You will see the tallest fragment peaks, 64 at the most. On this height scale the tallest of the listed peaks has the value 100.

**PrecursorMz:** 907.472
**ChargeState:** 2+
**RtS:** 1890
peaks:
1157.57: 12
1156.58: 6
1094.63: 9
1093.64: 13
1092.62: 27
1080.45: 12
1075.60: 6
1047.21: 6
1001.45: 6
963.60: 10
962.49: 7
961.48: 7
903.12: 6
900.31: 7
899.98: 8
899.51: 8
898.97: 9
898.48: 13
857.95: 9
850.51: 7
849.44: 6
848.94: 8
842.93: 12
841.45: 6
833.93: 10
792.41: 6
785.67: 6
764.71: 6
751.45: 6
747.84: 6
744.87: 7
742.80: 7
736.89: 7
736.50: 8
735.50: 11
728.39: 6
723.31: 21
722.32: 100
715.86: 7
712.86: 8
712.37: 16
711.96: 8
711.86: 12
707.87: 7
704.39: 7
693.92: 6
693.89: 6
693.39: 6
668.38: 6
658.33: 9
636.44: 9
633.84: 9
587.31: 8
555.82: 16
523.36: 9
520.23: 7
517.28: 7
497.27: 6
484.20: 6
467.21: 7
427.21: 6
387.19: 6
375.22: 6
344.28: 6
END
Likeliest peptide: VPRAVLVDLEPGTM[+15.9949]DSV
Estimated confidence: confident
Modified residues: oxidation on M14
Formula: C78H132N20O27S
Share of listed intensity explained: 39%
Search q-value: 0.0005
Peptide ends: one end was not made by the enzyme
Order not shown by the fragments: P2-V5, P11-T13, M14-V17
Peaks accounted for: 467.21 y4, 722.32 y7, 857.95 y16^2, 523.36 b5, 636.44 b6, 735.50 b7, 850.51 b8, 963.60 b9, 1092.62 b10, 704.39 y7-H2O, 1075.60 b10-NH3, 898.48 parent-H2O^2, 723.31 y7 isotope, 1093.64 b10 isotope

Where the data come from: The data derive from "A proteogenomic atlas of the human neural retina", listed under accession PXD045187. The sample was obtained from Homo sapiens. The sample: material: neural retina; clinical group: healthy (no visual impairment). Digestion: chymotrypsin. Acquired on timsTOF Pro 2. Fragment m/z values are accurate only to about 0.5.